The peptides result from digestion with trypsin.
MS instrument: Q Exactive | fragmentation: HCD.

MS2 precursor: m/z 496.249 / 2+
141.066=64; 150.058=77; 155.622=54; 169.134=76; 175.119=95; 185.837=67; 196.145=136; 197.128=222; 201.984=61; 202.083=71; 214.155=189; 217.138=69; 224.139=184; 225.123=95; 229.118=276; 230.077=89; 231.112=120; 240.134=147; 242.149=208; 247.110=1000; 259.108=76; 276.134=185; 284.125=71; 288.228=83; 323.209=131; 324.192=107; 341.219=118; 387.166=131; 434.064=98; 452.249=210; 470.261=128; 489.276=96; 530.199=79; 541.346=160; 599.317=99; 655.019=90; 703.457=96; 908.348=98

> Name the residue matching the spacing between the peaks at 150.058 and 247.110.
The spacing of 97.052 matches proline (P), whose residue mass is 97.053.

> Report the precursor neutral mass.
Computed: 990.483 Da. Method: (m/z − 1.00728) × 2.

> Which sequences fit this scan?
QLVEFQPM - confident, 99%

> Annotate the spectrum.
247.11 y2; 229.12 int. VE; 452.25 b4-H2O; 242.15 b2; 214.16 a2; 276.13 int. FQ; 224.14 b2-H2O; 323.21 b3-H2O; 470.26 b4; 341.22 b3; 324.19 b3-NH3; 599.32 b5-H2O; 225.12 b2-NH3; 150.06 y1

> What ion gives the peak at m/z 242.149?
The ion at m/z 242.149 is b2, corresponding to the first 2 residues (QL), charge 1+.

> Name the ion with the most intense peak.
m/z 247.110 corresponds to y2, i.e. the last 2 residues (PM), charge 1+.